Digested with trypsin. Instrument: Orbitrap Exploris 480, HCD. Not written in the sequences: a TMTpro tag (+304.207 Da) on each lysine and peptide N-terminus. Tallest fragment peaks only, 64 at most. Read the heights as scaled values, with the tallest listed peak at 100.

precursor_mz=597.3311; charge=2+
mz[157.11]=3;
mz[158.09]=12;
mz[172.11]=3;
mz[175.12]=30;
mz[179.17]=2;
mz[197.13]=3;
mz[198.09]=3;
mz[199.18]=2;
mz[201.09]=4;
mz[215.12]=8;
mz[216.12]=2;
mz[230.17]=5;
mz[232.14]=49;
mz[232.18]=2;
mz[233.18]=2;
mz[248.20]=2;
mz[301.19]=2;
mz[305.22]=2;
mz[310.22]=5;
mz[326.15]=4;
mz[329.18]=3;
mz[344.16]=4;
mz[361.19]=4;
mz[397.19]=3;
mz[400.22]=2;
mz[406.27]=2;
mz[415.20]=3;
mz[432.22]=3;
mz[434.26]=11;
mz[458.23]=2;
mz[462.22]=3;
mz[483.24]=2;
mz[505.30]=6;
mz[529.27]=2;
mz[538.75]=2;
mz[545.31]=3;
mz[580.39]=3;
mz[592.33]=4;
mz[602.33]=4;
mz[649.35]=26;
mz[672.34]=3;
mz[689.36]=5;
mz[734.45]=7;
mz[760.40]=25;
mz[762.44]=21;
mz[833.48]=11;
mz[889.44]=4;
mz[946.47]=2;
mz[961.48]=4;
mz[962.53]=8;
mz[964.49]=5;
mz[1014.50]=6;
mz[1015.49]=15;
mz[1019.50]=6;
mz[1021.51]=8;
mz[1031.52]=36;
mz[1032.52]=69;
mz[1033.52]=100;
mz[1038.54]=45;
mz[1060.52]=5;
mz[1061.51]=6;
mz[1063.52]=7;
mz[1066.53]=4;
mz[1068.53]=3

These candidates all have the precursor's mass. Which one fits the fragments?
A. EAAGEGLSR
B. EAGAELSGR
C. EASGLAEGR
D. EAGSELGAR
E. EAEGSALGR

Pick C, EASGLAEGR. Matches among the b and y ions: 5 for A, 6 for B, 14 for C, 7 for D and 6 for E.

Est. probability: 99%
Assigned peaks:
- 157.11: y1-H2O
- 158.09: y1-NH3
- 175.12: y1
- 215.12: y2-NH3
- 232.14: y2
- 305.22: whole tag
- 329.18: internal-ASGL
- 344.16: y3-NH3
- 361.19: y3
- 406.27: a1
- 415.20: y4-NH3
- 432.22: y4
- 434.26: b1
- 505.30: b2
- 545.31: y5
- 592.33: b3
- 602.33: y6
- 649.35: b4
- 672.34: y7-NH3
- 689.36: y7
- 734.45: a5
- 760.40: y8
- 762.44: b5
- 833.48: b6